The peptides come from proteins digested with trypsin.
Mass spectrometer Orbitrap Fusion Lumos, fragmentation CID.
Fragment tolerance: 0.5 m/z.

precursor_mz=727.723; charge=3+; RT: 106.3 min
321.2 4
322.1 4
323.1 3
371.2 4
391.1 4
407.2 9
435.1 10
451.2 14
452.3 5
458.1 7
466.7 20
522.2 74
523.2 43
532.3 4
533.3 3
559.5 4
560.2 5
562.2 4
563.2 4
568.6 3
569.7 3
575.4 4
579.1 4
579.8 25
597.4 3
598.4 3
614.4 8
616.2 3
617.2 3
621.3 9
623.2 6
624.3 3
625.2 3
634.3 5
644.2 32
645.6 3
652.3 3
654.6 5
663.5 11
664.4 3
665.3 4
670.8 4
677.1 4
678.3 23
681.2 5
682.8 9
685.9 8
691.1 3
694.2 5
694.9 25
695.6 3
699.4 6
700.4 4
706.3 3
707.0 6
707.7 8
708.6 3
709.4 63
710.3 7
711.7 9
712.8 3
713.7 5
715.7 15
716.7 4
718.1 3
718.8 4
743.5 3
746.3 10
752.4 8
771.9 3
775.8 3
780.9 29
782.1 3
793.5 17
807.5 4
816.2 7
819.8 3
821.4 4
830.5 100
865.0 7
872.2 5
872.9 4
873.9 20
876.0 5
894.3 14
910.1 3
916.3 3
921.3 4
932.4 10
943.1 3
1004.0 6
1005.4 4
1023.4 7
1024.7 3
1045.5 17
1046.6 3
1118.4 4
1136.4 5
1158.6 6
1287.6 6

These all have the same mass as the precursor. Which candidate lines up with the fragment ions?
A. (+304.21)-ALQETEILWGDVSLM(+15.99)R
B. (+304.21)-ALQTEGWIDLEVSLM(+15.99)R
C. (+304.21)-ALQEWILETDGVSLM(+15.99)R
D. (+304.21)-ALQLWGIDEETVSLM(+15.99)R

Result: C, (+304.21)-ALQEWILETDGVSLM(+15.99)R.

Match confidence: very strong, 99%
Fragment annotation:
mz,ion
435.1,y3
522.2,y4
621.3,y5
678.3,y6
793.5,y7
894.3,y8
1023.4,y9
1136.4,y10
746.3,b4
932.4,b5
466.7,b5++
1045.5,b6
1158.6,b7
579.8,b7++
1287.6,b8
644.2,b8++
694.9,b9++
780.9,b11++
830.5,b12++
873.9,b13++
709.4,y12-H2O++
685.9,b9-H2O++
1046.6,b6 M+1